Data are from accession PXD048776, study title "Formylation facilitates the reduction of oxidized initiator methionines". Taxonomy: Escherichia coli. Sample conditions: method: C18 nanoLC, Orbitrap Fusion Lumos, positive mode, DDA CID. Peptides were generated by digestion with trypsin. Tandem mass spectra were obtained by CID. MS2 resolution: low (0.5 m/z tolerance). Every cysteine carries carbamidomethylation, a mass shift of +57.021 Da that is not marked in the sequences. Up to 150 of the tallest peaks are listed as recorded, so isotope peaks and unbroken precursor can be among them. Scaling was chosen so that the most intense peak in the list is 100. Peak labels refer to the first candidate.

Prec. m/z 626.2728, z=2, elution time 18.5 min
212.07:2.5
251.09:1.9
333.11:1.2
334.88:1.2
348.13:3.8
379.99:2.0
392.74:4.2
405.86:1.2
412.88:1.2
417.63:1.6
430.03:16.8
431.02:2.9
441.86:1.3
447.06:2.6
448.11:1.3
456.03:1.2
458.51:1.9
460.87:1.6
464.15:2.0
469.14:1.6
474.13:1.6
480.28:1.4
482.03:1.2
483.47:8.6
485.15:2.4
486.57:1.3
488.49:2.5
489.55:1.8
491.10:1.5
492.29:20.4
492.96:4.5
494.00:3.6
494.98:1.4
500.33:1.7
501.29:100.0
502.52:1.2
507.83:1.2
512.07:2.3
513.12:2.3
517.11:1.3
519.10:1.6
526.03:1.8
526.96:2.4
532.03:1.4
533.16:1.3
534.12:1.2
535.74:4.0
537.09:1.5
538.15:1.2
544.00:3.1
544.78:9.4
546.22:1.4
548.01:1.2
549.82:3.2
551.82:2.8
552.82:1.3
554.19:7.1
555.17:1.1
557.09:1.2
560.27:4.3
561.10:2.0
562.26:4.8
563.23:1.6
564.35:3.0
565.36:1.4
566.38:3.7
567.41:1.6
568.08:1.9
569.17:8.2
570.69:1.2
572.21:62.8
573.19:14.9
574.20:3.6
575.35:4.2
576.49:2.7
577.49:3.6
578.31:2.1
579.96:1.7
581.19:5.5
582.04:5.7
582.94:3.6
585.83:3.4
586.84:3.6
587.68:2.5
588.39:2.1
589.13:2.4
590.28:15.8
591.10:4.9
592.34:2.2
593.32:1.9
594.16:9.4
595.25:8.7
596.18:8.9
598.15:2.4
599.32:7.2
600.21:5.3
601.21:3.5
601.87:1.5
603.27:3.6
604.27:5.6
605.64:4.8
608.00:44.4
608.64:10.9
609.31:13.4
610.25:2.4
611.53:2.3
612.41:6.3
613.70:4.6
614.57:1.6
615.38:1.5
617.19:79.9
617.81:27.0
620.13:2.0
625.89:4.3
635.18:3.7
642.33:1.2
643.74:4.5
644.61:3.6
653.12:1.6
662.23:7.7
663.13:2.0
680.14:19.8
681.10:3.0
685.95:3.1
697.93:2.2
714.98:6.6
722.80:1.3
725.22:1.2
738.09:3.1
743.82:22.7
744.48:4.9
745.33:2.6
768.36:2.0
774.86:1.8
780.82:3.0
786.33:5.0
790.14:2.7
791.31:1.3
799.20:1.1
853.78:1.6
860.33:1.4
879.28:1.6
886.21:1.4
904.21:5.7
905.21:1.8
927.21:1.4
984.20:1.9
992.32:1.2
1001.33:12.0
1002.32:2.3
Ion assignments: 485.15: y4 | 572.21: y5 | 1001.33: y8 | 501.29: y8(2+) | 544.78: y9(2+) | 680.14: b5 | 554.19: y5-18 | 492.29: y8-18(2+) | 662.23: b5-18 | 617.19: parent-18(2+) | 555.17: y5-18 M+1 | 573.19: y5 M+1 | 681.10: b5 M+1 | 1002.32: y8 M+1
Potential peptides: {"YSPNW[Dioxidation]SHSNK": 0.85}
Mods: dioxidation on W5
Elemental formula: C54H74N16O19
Calculated mass: 1250.5316 Da
Error: -0.5 ppm
Bond coverage: 4 of 9
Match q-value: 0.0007
Source protein: Cytochrome bo(3) ubiquinol oxidase subunit 2 (cyoA, P0ABJ1)
Position in protein: 78-87
Taxon: Escherichia coli
Observed mass: 1250.531 Da
Residues whose order the peaks leave open: P3-W5, H7-K10